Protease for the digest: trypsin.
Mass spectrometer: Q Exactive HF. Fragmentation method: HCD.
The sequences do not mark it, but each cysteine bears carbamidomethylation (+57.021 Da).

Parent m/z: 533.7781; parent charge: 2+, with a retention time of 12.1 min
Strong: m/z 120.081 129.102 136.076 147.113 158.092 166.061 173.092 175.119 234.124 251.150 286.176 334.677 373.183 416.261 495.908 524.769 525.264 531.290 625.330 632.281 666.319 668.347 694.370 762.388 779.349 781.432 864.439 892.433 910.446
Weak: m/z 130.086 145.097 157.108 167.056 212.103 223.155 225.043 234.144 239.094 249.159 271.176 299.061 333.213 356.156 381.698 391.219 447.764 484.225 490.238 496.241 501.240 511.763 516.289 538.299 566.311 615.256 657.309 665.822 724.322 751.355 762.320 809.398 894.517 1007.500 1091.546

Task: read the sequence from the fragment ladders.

Precursor m/z 533.7781, charge 2+, neutral mass 1065.542 Da.

Reading the y ions from the C-terminus, with water plus a proton (19.018) as the start:
y1 175.119: +156.101 = R
y(n) 566.311: +391.192 = an unassigned stretch
y(n) 694.370: +128.059 = Q
y(n) 809.398: +115.028 = D
y(n) 910.446: +101.048 = T
Interval from the last y ion to the full peptide (MH+): 156.10 = R

Series: b; read from: N-terminus; start: a proton (1.007):
b(n) 373.183: +372.176 = maybe W + W
b(n) 501.240: +128.057 = Q
b(n) 632.281: +131.041 = M
b(n) 779.349: +147.068 = F
b(n) 892.433: +113.084 = L/I
Delta (MH+ - H2O - last b): 156.11 = R

The peptide in the match is RTDQMFLR, at 1065.539 Da by calculation. The mass differences alone cannot distinguish L from I.

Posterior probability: 99%
Marked peaks:
ion	m/z
y1	175.119
parent-NH3²⁺	525.264
b3	373.183
Imm-F	120.081
y5	694.370
b6	779.349
b5	632.281
y7	910.446
y1-NH3	158.092
parent-H2O²⁺	524.769
a7	864.439
b7	892.433
y6	809.398
b4	501.240
y2-NH3	271.176
a6	751.355
b3-NH3	356.156
y1-H2O	157.108
b6-NH3	762.320
y4	566.311
b5-NH3	615.256
Looks chimeric with: TALIHDGLAR [z=2] - b2 173.092, b3 286.176, y4 416.261, y5 531.290, y6 668.347, y7 781.432, y8 894.517